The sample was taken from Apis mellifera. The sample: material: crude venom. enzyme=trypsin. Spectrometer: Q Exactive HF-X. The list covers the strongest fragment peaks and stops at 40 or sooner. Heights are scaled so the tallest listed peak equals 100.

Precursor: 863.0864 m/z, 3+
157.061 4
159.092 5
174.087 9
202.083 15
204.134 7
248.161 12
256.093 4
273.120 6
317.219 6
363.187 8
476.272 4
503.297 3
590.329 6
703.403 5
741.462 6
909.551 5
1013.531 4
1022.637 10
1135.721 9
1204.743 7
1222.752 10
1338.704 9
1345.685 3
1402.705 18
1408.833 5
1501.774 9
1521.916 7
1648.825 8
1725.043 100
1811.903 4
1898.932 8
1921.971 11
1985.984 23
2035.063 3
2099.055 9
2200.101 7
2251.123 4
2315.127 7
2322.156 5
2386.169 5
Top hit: NSADTISSYFVGK(+57.02)M(+15.99)YFNLIDTK
Confidence in the match: fairly confident, 90%
Also possible: none close
Formula: C116H175N27O38S; Monoisotopic mass: 2586.2312 Da; Error: +2.4 ppm; Share of listed intensity explained: 49%; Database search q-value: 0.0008; Measured neutral mass: 2586.237 Da
Assigned peaks: a2 (174.087) | b2 (202.083) | y2 (248.161) | b3-NH3 (256.093) | b3 (273.120) | y3 (363.187) | y4 (476.272) | y6 (703.403) | y8 (1013.531) | y11-CH4SO (1338.704) | y10 (1345.685) | y11 (1402.705) | y12 (1501.774) | y14 (1811.903) | y15 (1898.932) | y16-CH4SO (1921.971) | y16 (1985.984) | y17-CH4SO (2035.063) | y17 (2099.055) | y18 (2200.101) | y19-CH4SO (2251.123) | y19 (2315.127) | y20-CH4SO (2322.156) | y20 (2386.169)